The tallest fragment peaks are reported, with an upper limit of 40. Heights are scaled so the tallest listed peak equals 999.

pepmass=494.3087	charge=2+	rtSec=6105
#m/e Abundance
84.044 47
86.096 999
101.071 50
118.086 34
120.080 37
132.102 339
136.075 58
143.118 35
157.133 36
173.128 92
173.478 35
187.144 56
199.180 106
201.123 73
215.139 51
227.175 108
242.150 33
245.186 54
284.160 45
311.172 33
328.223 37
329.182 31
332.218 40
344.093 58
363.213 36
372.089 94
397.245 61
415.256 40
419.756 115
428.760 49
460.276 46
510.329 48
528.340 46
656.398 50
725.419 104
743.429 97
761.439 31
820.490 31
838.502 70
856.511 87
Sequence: ILTSIQSLL
Confidence: 99%
Modifications: none | Calculated mass: 986.6012 Da | Explained intensity: 81% | Cleavages seen: 7 of 8 | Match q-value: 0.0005
Peak assignments:
* 86.096 = imm L/I
* 132.102 = y1
* 227.175 = b2
* 199.180 = a2
* 725.419 = b7-H2O
* 743.429 = b7
* 173.128 = internal SI-CO
* 856.511 = b8
* 201.123 = internal SI
* 838.502 = b8-H2O
* 397.245 = b4-H2O
* 187.144 = internal LT-CO
* 245.186 = y2
* 215.139 = internal LT
* 101.071 = imm Q
* 656.398 = b6
* 510.329 = b5-H2O
* 84.044 = imm Q-NH3
* 528.340 = b5
* 460.276 = y4
* 332.218 = y3
* 415.256 = b4
* 328.223 = b3
* 242.150 = internal IQ
* 311.172 = internal SIQ-H2O
* 329.182 = internal SIQ
* 761.439 = y7

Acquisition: The sample under study is from Homo sapiens. Conditions of this sample: run type: fraction series; strain: SK-N-MC expressing HLA-A*02:01; material: cells; health: Ewing sarcoma; treatment: interferon gamma; dose: 100 IU/mL; time: 24 h; extract: HLA class I peptides (bb7.2 immunoprecipitation); fraction: 4. These are peptides measured without any protease digest. For these measurements the instrument was Orbitrap Fusion and fragmentation was done by HCD.